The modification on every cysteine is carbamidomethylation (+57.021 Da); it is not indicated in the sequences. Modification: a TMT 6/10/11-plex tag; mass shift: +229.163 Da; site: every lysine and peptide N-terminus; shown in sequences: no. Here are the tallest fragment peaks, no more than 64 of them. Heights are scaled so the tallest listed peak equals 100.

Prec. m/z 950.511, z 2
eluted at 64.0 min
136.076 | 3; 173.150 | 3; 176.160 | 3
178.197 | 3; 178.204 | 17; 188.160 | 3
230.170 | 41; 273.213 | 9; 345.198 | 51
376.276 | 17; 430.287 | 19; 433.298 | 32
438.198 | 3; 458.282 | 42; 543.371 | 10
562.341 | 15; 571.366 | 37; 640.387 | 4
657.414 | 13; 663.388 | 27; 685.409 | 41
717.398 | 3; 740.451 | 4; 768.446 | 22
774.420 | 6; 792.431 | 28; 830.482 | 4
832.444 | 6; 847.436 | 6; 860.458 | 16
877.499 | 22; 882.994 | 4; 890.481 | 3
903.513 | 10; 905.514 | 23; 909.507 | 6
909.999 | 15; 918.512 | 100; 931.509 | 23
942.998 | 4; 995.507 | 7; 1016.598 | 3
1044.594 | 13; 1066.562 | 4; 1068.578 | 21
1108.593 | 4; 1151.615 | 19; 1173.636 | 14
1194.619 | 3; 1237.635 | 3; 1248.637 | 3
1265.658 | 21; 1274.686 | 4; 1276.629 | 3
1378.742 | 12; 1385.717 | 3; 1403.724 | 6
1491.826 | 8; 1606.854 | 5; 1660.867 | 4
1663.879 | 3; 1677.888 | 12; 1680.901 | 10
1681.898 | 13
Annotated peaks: 376.276 [y1], 433.298 [y2], 562.341 [y3], 663.388 [y4], 792.431 [y5], 905.514 [y6], 1068.578 [y7], 345.198 [b1], 458.282 [b2], 571.366 [b3], 685.409 [b4], 832.444 [b5], 995.507 [b6], 1108.593 [b7], 1237.635 [b8], 774.420 [y5-H2O], 1151.615 [y8-CH4SO], 1265.658 [y9-CH4SO], 1378.742 [y10-CH4SO], 1491.826 [y11-CH4SO], 768.446 [b5-CH4SO], 931.509 [b6-CH4SO], 1044.594 [b7-CH4SO], 1173.636 [b8-CH4SO], 1274.686 [b9-CH4SO], 1403.724 [b10-CH4SO], 430.287 [a2], 543.371 [a3], 657.414 [a4], 918.512 [parent-CH4SO++], 136.076 [Imm-Y], 230.170 [cleaved tag]
What it could be:
- DLLNM[Oxidation]YIETEGK, confident
Formula: C78[13C]8H140N16[15N]2O27S | Theoretical neutral mass: 1899.0065 Da | Cleavages seen: 11 of 11 | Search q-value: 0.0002 | Source protein: Heat shock protein 105 kDa (Hsph1, Q61699) | Taxon: Mus musculus | Order taken from the database: none

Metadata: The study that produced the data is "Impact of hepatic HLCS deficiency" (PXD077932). Sample species: Mus musculus. The sample: run type: fraction series; material: liver; genotype: Hlcs floxed; time: 24 h fasted; tmt mix: eGFP-injected control and iCre-injected Hlcs liver knockout; fraction: 5. Peptides were produced with trypsin as the protease. MS instrument: Orbitrap Fusion Lumos | fragmentation: HCD.